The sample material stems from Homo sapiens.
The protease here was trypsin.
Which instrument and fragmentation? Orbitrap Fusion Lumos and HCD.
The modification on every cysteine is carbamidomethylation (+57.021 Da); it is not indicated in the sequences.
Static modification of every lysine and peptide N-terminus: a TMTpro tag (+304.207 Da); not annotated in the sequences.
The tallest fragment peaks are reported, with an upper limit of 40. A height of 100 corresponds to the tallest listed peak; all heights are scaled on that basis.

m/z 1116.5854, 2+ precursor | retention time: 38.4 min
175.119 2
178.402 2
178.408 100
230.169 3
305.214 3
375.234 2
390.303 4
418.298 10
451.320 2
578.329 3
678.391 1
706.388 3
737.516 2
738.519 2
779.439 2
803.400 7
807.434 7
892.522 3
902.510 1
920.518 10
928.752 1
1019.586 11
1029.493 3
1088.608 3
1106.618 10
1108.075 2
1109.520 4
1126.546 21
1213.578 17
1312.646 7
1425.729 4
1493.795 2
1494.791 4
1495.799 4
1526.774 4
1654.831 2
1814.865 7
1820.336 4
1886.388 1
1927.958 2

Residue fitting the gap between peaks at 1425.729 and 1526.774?
Here the gap is 101.045, a match for threonine (T) with its residue mass of 101.048.

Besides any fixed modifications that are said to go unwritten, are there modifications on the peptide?
Nope.

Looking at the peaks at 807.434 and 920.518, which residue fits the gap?
Measured gap 113.084 versus residue mass 113.084: a match to leucine or isoleucine (L/I).

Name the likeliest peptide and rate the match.
ICQTLVSPPEGNQEISR
Chance of being right: 99%
Competing matches: none

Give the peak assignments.
y1 (175.12); cleaved tag (305.21); y3 (375.23); a1 (390.30); b1 (418.30); b2 (578.33); a3 (678.39); b3 (706.39); a4 (779.44); y7 (803.40); b4 (807.43); a5 (892.52); b5-H2O (902.51); b5 (920.52); b6 (1019.59); y9 (1029.49); b7-H2O (1088.61); b7 (1106.62); precursor-NH3++ (1108.08); y10-NH3 (1109.52); y10 (1126.55); y11 (1213.58); y12 (1312.65); y13 (1425.73); y14 (1526.77); y15 (1654.83); y16 (1814.87)

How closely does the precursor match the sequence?
The theoretical value, m/z 1116.5843, yields a relative error of +1.0 ppm.